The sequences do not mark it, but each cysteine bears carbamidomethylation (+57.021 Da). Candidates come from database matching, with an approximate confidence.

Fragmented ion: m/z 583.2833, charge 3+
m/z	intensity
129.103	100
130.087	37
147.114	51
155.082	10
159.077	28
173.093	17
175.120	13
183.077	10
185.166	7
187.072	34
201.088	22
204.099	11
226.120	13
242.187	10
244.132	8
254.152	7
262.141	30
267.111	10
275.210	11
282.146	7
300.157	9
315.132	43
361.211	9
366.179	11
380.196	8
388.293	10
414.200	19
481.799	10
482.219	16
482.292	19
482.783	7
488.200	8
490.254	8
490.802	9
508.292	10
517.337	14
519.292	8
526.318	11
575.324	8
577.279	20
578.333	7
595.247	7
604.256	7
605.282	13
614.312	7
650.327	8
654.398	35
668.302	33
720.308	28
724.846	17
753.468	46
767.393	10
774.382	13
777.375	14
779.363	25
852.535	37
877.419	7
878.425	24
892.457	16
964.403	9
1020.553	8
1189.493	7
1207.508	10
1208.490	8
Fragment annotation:
129.103 y1-H2O
147.114 y1
130.087 y1-NH3
668.302 y11^2+
262.141 y2
720.308 y6
201.088 b2
577.279 precursor-H2O^3+
724.846 y12^2+
173.093 a2
482.219 y8^2+
605.282 y5
774.382 y13^2+
1207.508 y10
767.393 b7-H2O
183.077 b2-H2O
361.211 y3
300.157 b3
244.132 y2-H2O
490.254 y4
488.200 int KEDD
595.247 y10-H2O^2+
1189.493 y10-H2O
282.146 b3-H2O
604.256 y10^2+
ID: EAVIKEDDKDDEVDK, confident, 99%
Calculated mass: 1746.8160 Da
Precursor error: +6.9 ppm
Bonds covered: 11 of 14
Order not fixed by the main ion series: E1-A2, E6-D7, D8-K9

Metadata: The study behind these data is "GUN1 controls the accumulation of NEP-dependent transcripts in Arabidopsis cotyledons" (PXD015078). Organism(s): Arabidopsis thaliana. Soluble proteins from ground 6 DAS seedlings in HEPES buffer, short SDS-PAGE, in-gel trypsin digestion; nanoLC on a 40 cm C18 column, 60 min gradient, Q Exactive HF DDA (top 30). Conditions of this sample: strain: Col-0; genotype: wild type; material: seedlings (cotyledons); treatment: lincomycin; time: 6 days after sowing; extract: soluble protein fraction. Enzyme used for proteolysis: trypsin.